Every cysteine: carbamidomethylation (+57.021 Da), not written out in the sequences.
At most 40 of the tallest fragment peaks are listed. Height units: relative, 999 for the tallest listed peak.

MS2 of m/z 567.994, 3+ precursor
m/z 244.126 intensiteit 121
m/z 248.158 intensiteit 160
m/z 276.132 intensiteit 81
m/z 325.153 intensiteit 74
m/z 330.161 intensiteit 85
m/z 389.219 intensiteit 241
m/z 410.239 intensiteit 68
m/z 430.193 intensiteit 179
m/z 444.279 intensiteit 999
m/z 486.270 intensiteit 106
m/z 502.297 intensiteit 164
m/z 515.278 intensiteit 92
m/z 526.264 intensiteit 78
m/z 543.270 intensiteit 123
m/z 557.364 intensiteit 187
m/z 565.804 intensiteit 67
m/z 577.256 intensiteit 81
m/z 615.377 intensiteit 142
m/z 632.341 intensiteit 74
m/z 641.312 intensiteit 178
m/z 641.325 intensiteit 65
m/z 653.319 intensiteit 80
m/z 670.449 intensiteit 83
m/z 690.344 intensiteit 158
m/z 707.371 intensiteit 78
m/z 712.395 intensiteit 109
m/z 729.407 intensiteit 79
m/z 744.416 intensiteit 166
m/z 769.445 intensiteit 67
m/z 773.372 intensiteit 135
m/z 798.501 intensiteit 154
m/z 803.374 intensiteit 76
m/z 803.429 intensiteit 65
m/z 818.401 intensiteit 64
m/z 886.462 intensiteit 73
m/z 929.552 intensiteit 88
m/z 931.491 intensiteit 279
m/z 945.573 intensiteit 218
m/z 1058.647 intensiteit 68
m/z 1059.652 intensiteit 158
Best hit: TLDADKIFQLLPVTK
Confidence in the match: confident
PTMs: none | Calculated monoisotopic mass: 1700.9713 Da | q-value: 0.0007 | Stretches of unproven order: T1-L2, A4-K6, P12-V13, T14-K15
Explained peaks: {"internal-DK": 244.126, "y2": 248.158, "internal-FQ": 276.132, "b3": 330.161, "y4": 444.279, "internal-IFQL": 502.297, "y5": 557.364, "y6": 670.449, "y13++": 744.416, "b14-H2O++": 769.445, "y7": 798.501, "b8-H2O": 886.462, "y8": 945.573, "y9": 1058.647}

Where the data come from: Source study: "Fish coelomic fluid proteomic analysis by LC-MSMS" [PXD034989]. Cleaved with trypsin. Instrument of acquisition: timsTOF Pro.